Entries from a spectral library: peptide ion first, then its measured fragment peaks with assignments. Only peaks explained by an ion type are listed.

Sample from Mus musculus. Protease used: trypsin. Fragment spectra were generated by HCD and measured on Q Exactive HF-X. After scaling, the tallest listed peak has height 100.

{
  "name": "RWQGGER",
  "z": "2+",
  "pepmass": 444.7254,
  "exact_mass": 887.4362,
  "mzs": [112.088, 157.109, 158.093, 175.120, 325.179, 436.214, 528.272, 546.265, 568.271, 585.289, 686.340, 697.308, 714.334, 732.347],
  "intensities": [31, 27, 25, 82, 7, 100, 3, 13, 6, 9, 13, 8, 26, 30],
  "assignment": ["R-NH3 immonium", "y(1)-H2O", "y(1)-NH3", "y(1)", "b(2)-H2O", "parent-NH3++", "b(4)", "y(5)", "b(5)-NH3", "b(5)", "a(6)", "b(6)-NH3", "b(6)", "y(6)"]
}
Confidence: high